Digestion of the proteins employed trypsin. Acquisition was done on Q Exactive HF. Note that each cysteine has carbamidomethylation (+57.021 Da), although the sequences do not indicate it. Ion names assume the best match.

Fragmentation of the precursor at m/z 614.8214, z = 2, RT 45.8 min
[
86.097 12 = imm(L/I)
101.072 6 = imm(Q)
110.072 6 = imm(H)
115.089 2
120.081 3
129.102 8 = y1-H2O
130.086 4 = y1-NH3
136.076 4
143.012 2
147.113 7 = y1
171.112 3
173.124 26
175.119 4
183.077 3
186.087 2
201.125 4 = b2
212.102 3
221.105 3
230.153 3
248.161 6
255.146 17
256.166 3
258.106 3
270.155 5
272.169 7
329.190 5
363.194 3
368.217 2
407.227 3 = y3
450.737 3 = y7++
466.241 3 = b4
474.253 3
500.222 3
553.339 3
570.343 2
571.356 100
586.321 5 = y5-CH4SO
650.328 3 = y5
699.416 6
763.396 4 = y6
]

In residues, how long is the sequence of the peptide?
Residues: 10.

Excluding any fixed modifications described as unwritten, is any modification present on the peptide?
Yes, it bears oxidation on M8.

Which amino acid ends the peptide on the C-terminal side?
Lysine (K)

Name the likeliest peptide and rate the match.
SIQHIENM(+15.99)LK
Estimated probability: 0.99

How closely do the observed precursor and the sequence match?
By calculation the m/z is 614.8214, which means an error of +0.1 ppm.